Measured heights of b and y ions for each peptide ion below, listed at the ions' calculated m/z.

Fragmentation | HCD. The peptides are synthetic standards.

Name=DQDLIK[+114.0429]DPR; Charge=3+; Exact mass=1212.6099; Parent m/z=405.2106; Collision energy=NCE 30
mz: 175.1190, int: 7 (y1)
mz: 244.0928, int: 8 (b2)
mz: 272.1717, int: 100 (y2)
mz: 315.1719, int: 2 (y4(2+))
mz: 359.1198, int: 16 (b3)
mz: 387.1987, int: 4 (y3)
mz: 428.2560, int: 2 (y6(2+))
mz: 472.2038, int: 4 (b4)
mz: 629.3365, int: 7 (y4)
mz: 742.4206, int: 3 (y5)

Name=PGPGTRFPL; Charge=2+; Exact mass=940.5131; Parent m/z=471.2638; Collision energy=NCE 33
mz: 132.1019, int: 9 (y1)
mz: 155.0815, int: 22 (b2)
mz: 229.1547, int: 14 (y2)
mz: 357.1901, int: 3 (b7(2+))
mz: 376.2231, int: 2 (y3)
mz: 394.2267, int: 54 (y7(2+))
mz: 422.7374, int: 5 (y8(2+))
mz: 532.3242, int: 2 (y4)
mz: 566.3045, int: 3 (b6)
mz: 633.3719, int: 8 (y5)
mz: 690.3933, int: 39 (y6)
mz: 713.3729, int: 3 (b7)
mz: 787.4461, int: 47 (y7)
mz: 844.4676, int: 100 (y8)

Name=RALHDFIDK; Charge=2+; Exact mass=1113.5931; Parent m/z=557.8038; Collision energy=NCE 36
mz: 147.1128, int: 33 (y1)
mz: 239.6479, int: 14 (b4(2+))
mz: 262.1397, int: 51 (y2)
mz: 297.1613, int: 100 (b5(2+))
mz: 341.2296, int: 11 (b3)
mz: 370.6956, int: 33 (b6(2+))
mz: 375.2238, int: 10 (y3)
mz: 478.2885, int: 14 (b4)
mz: 484.7511, int: 14 (b8(2+))
mz: 522.2922, int: 10 (y4)
mz: 593.3154, int: 87 (b5)
mz: 637.3192, int: 3 (y5)
mz: 740.3839, int: 33 (b6)
mz: 853.4679, int: 15 (b7)
mz: 968.4948, int: 22 (b8)

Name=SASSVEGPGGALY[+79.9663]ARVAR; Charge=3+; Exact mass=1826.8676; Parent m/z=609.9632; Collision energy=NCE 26
mz: 159.0764, int: 13 (b2)
mz: 175.1190, int: 1 (y1)
mz: 246.1084, int: 5 (b3)
mz: 333.1405, int: 3 (b4)
mz: 432.2089, int: 4 (b5)
mz: 464.7419, int: 1 (y7(2+))
mz: 500.2604, int: 1 (y8(2+))
mz: 528.7711, int: 4 (y9(2+))
mz: 557.2819, int: 8 (y10(2+))
mz: 561.2515, int: 4 (b6)
mz: 572.3627, int: 1 (y5)
mz: 605.8082, int: 47 (y11(2+))
mz: 618.2729, int: 1 (b7)
mz: 634.3190, int: 100 (y12(2+))
mz: 698.8403, int: 83 (y13(2+))
mz: 748.3745, int: 31 (y14(2+))
mz: 791.8905, int: 29 (y15(2+))
mz: 815.3923, int: 3 (y6)
mz: 835.4065, int: 44 (y16(2+))
mz: 928.4764, int: 2 (y7)

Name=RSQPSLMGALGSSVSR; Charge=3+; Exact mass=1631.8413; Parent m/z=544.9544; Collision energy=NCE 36
mz: 175.1190, int: 10 (y1)
mz: 262.1510, int: 4 (y2)
mz: 278.6455, int: 3 (b5(2+))
mz: 335.1876, int: 3 (b6(2+))
mz: 361.2194, int: 4 (y3)
mz: 372.1990, int: 11 (b3)
mz: 400.7078, int: 2 (b7(2+))
mz: 429.2185, int: 6 (b8(2+))
mz: 448.2514, int: 9 (y4)
mz: 535.2834, int: 18 (y5)
mz: 556.2838, int: 13 (b5)
mz: 592.3049, int: 100 (y6)
mz: 593.3058, int: 21 (b12(2+))
mz: 669.3679, int: 42 (b6)
mz: 705.3890, int: 26 (y7)
mz: 776.4261, int: 9 (y8)
mz: 800.4083, int: 6 (b7)
mz: 833.4476, int: 25 (y9)
mz: 857.4298, int: 32 (b8)
mz: 928.4669, int: 43 (b9)
mz: 964.4880, int: 7 (y10)
mz: 1041.5510, int: 1 (b10)

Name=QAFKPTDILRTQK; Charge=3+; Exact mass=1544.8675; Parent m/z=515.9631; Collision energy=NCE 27
mz: 147.1128, int: 22 (y1)
mz: 200.1030, int: 14 (b2)
mz: 275.1714, int: 2 (y2)
mz: 323.2057, int: 3 (y5(2+))
mz: 337.1870, int: 1 (b6(2+))
mz: 347.1714, int: 6 (b3)
mz: 376.2191, int: 5 (y3)
mz: 379.7478, int: 54 (y6(2+))
mz: 487.7851, int: 2 (y8(2+))
mz: 507.7846, int: 8 (b9(2+))
mz: 532.3202, int: 8 (y4)
mz: 536.3115, int: 100 (y9(2+))
mz: 585.8351, int: 3 (b10(2+))
mz: 600.3589, int: 20 (y10(2+))
mz: 636.3589, int: 5 (b11(2+))
mz: 645.4042, int: 20 (y5)
mz: 700.3882, int: 16 (b12(2+))
mz: 709.4117, int: 19 (y12(2+))
mz: 758.4883, int: 6 (y6)
mz: 788.3937, int: 8 (b7)
mz: 873.5153, int: 5 (y7)
mz: 974.5629, int: 4 (y8)
mz: 1071.6157, int: 10 (y9)

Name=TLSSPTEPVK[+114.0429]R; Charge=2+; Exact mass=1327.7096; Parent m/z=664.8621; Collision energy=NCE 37
mz: 175.1190, int: 13 (y1)
mz: 215.1390, int: 40 (b2)
mz: 302.1711, int: 8 (b3)
mz: 417.2568, int: 4 (y2)
mz: 470.7642, int: 22 (y7(2+))
mz: 514.2802, int: 1 (y8(2+))
mz: 516.3253, int: 2 (y3)
mz: 613.3780, int: 99 (y4)
mz: 742.4206, int: 27 (y5)
mz: 843.4683, int: 35 (y6)
mz: 940.5211, int: 100 (y7)
mz: 1027.5531, int: 26 (y8)
mz: 1114.5851, int: 69 (y9)

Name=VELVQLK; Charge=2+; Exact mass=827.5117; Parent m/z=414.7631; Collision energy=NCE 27
mz: 147.1128, int: 4 (y1)
mz: 229.1183, int: 51 (b2)
mz: 244.1656, int: 1 (y4(2+))
mz: 260.1969, int: 10 (y2)
mz: 342.2024, int: 5 (b3)
mz: 388.2554, int: 15 (y3)
mz: 487.3239, int: 25 (y4)
mz: 600.4079, int: 100 (y5)
mz: 729.4505, int: 55 (y6)